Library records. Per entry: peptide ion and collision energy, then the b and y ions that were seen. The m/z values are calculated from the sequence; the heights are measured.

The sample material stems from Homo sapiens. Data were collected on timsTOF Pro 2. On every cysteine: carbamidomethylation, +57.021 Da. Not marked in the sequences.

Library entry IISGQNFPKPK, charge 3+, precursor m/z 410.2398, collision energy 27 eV
244.166 | 80 <y2>
372.261 | 73 <y3>
469.313 | 100 <y4>
616.382 | 61 <y5>
730.425 | 35 <y6>
915.505 | 84 <y8>

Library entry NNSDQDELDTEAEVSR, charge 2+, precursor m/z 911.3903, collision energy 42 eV
229.093 | 100 <b2>
361.219 | 85 <y3>
431.152 | 46 <b4>
490.262 | 89 <y4>
559.211 | 44 <b5>
561.299 | 44 <y5>
674.238 | 59 <b6>
690.342 | 32 <y6>
791.389 | 69 <y7>
803.280 | 63 <b7>
906.416 | 54 <y8>
916.364 | 69 <b8>
1019.500 | 46 <y9>
1031.391 | 7 <b9>
1148.543 | 44 <y10>
1263.570 | 49 <y11>
1391.629 | 80 <y12>
1461.561 | 15 <b13>
1506.655 | 20 <y13>
1560.630 | 32 <b14>
1593.688 | 44 <y14>

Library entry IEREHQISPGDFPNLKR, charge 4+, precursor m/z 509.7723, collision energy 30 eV
303.214 | 31 <y2>
314.200 | 93 <y5^2>
333.172 | 77 <b5^2>
387.735 | 55 <y6^2>
397.201 | 95 <b6^2>
399.235 | 33 <b3>
416.298 | 45 <y3>
445.248 | 45 <y7^2>
453.743 | 100 <b7^2>
473.759 | 62 <y8^2>
497.259 | 73 <b8^2>
522.285 | 7 <y9^2>
528.278 | 39 <b4>
530.341 | 75 <y4>
565.801 | 60 <y10^2>
574.296 | 62 <b10^2>
627.394 | 88 <y5>
631.810 | 86 <b11^2>
665.337 | 55 <b5>
686.373 | 45 <y12^2>
705.344 | 45 <b12^2>
774.462 | 27 <y6>
793.395 | 39 <b6>
889.489 | 53 <y7>
906.479 | 48 <b7>
931.481 | 40 <b16^2>
946.510 | 36 <y8>
993.511 | 31 <b8>
1043.563 | 30 <y9>
1130.595 | 31 <y10>
1262.612 | 21 <b11>

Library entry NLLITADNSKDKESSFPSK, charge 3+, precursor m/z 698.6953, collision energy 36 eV
228.134 | 46 <b2>
234.145 | 38 <y2>
331.198 | 78 <y3>
341.218 | 41 <b3>
454.302 | 34 <b4>
478.266 | 32 <y4>
565.298 | 22 <y5>
652.330 | 44 <y6>
677.336 | 28 <y12^2>
734.849 | 32 <y13^2>
741.414 | 41 <b7>
765.394 | 35 <b14^2>
770.368 | 36 <y14^2>
781.373 | 26 <y7>
820.892 | 50 <y15^2>
877.434 | 100 <y16^2>
909.468 | 30 <y8>
933.976 | 30 <y17^2>
1024.495 | 13 <y9>
1070.584 | 26 <b10>
1185.611 | 30 <b11>
1239.622 | 17 <y11>
1353.664 | 16 <y12>
1468.691 | 20 <y13>
1539.729 | 17 <y14>

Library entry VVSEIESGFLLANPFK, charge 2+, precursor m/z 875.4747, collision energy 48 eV
199.144 | 82 <b2>
391.234 | 85 <y3>
415.219 | 88 <b4>
505.277 | 100 <y4>
576.314 | 75 <y5>
657.345 | 62 <b6>
689.398 | 86 <y6>
802.482 | 48 <y7>
948.467 | 33 <b9>
949.551 | 51 <y8>
1006.572 | 82 <y9>
1093.604 | 42 <y10>
1222.647 | 14 <y11>
1335.731 | 95 <y12>
1359.715 | 79 <b13>
1551.805 | 60 <y14>

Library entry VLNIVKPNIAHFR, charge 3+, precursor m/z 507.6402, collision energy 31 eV
213.160 | 3 <b2>
322.187 | 21 <y2>
327.203 | 31 <b3>
427.735 | 49 <y7^2>
440.287 | 11 <b4>
459.246 | 31 <y3>
491.783 | 31 <y8^2>
530.283 | 34 <y4>
539.355 | 26 <b5>
541.317 | 38 <y9^2>
597.859 | 26 <y10^2>
643.367 | 24 <y5>
654.880 | 25 <y11^2>
711.422 | 31 <y12^2>
757.410 | 15 <y6>
764.503 | 33 <b7>
854.463 | 100 <y7>
878.546 | 12 <b8>
982.558 | 47 <y8>
1081.626 | 17 <y9>
1308.754 | 19 <y11>

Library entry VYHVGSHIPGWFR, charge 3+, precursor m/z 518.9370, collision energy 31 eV
400.198 | 42 <b3>
447.235 | 100 <b8^2>
500.262 | 98 <y8^2>
565.288 | 64 <y4>
578.307 | 50 <y10^2>
662.341 | 86 <y5>
780.379 | 60 <b7>
1056.537 | 90 <y9>

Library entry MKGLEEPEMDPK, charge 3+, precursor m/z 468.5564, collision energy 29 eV
244.166 | 44 <y2>
358.668 | 43 <y6^2>
359.193 | 18 <y3>
430.248 | 9 <b4>
490.233 | 35 <y4>
559.291 | 29 <b5>
619.276 | 49 <y5>
636.811 | 56 <y11^2>
688.333 | 100 <b6>
716.328 | 26 <y6>
785.386 | 28 <b7>
845.371 | 38 <y7>
914.429 | 23 <b8>
1144.519 | 9 <y10>

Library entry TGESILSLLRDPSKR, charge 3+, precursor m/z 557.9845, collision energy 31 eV
288.119 | 37 <b3>
375.151 | 20 <b4>
436.259 | 35 <y7^2>
487.299 | 32 <y4>
536.317 | 34 <y9^2>
592.859 | 100 <y10^2>
593.327 | 17 <b11^2>
602.326 | 33 <y5>
649.401 | 39 <y11^2>
692.917 | 47 <y12^2>
749.417 | 42 <b14^2>
757.438 | 43 <y13^2>
758.427 | 36 <y6>
785.949 | 53 <y14^2>

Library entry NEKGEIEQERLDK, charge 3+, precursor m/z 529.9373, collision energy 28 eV
429.209 | 56 <b4>
529.243 | 100 <b9^2>
531.325 | 53 <y4>
558.252 | 93 <b5>
607.294 | 89 <b10^2>
608.812 | 64 <y10^2>
660.367 | 95 <y5>
663.836 | 79 <b11^2>
671.336 | 61 <b6>
672.859 | 73 <y11^2>
721.350 | 66 <b12^2>
737.381 | 57 <y12^2>
788.426 | 99 <y6>
800.378 | 64 <b7>
917.469 | 44 <y7>
1030.553 | 56 <y8>
1159.595 | 33 <y9>
1216.617 | 85 <y10>